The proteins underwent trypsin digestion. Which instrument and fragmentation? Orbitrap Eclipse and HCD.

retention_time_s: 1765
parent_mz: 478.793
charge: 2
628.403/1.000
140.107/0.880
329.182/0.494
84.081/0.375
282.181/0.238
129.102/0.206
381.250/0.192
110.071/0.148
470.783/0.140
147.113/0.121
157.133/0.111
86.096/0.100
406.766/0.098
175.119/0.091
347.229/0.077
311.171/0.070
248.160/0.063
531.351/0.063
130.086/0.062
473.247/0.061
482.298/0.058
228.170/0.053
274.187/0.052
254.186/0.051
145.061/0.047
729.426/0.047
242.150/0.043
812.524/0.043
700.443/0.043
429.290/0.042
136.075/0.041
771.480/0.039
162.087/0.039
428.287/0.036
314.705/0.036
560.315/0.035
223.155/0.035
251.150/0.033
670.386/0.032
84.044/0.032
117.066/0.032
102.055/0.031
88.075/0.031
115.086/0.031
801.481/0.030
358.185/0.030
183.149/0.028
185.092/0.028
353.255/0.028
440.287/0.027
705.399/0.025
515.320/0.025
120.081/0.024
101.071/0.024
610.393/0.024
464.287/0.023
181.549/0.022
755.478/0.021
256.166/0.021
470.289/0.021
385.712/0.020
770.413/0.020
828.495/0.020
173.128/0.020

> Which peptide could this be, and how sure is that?
SGK[+56.0262]PK[+56.0262]VTK
ID confidence: very likely, 90%

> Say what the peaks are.
147.113 y1, 248.160 y2, 347.229 y3, 531.351 y4, 628.403 y5, 314.705 y5^2, 812.524 y6, 406.766 y6^2, 145.061 b2, 329.182 b3, 129.102 y1-H2O, 130.086 y1-NH3, 610.393 y5-H2O, 311.171 b3-H2O, 117.066 a2, 381.250 internal PK[+56.0262]V, 482.298 internal PK[+56.0262]VT, 84.081 imm(K-NH3)